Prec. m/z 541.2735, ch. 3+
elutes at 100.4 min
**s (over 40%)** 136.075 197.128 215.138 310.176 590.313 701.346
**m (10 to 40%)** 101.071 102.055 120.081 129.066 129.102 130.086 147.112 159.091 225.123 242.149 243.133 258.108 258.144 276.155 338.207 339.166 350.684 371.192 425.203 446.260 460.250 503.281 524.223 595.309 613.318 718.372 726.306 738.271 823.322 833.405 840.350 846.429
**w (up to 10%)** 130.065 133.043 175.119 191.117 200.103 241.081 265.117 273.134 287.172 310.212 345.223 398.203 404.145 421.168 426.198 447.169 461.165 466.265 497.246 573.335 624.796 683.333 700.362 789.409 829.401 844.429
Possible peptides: {"ELIQEYGAQSGGLEK": "99%"}
Formula: C70H112N18O26
Error: -0.5 ppm
Precursor neutral mass: 1620.799 Da
Order not fixed by the main ion series: E1-L2, I3-E5, G12-L13
Peaks accounted for:
ion	m/z
imm Y	136.075
y6	590.313
a2	215.138
y7-NH3	701.346
y5	503.281
y1	147.112
b2	243.133
imm Q	101.071
y7	718.372
internal QE	258.108
y9	846.429
y1-H2O	129.102
b2-H2O	225.123
y7-H2O++	350.684
internal IQ	242.149
internal GA	129.066
y1-NH3	130.086
a1	102.055
y2	276.155
b5	613.318
y2-H2O	258.144
internal IQE	371.192
b3-H2O	338.207
b5-H2O	595.309
b7	833.405
y4	446.260
y7-H2O	700.362
y12-H2O++	624.796
y8	789.409
y9-NH3	829.401
internal AQ	200.103
internal QEY	421.168
b4-H2O	466.265

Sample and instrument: Sample source (organism): Homo sapiens. Sample conditions: material: colorectal tissue, microdissected cells (FFPE); clinical group: adenoma. Proteins were cut into peptides with trypsin. Dissociation method: HCD.